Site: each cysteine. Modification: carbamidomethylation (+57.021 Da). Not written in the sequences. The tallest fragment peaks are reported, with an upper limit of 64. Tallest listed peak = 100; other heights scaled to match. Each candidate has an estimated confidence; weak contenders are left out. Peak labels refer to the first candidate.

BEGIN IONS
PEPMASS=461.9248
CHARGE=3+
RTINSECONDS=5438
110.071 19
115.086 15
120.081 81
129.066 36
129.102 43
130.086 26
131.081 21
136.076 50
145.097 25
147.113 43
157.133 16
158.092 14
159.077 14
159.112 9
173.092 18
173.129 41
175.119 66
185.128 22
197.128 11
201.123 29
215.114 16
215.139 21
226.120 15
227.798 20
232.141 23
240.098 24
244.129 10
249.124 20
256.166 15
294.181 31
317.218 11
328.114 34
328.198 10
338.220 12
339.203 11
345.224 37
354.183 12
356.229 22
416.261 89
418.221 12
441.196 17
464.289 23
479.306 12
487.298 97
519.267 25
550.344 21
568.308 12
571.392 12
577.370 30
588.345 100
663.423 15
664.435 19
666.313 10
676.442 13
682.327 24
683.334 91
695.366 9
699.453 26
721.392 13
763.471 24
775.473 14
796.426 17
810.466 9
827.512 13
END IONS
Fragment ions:
mz,ion
175.119,y1+
232.141,y2+
345.224,y3+
416.261,y4+
487.298,y5+
588.345,y6+
356.229,b3+
568.308,b5+
683.334,b6+
796.426,b7+
158.092,y1-NH3+
215.114,y2-NH3+
328.198,y3-NH3+
226.120,b2-NH3+
338.220,b3-H2O+
339.203,b3-NH3+
666.313,b6-NH3+
244.129,internal-TAA
256.166,internal-AAL
328.114,internal-PDD
441.196,internal-LPDD
Rank 1: KNLPDDITAALGR (near certain)
Modifications: none | Calculated mass: 1382.7518 Da | Intensity explained: 43% | From protein: Mixed lineage kinase domain-like protein (Mlkl, Q9D2Y4) | Protein positions: 51-63 | Measured neutral mass: 1382.753 Da

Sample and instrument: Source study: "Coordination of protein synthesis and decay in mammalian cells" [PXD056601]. This one is from Mus musculus. The protease used was trypsin. The instrument was Orbitrap Exploris 480, and the fragmentation method was HCD.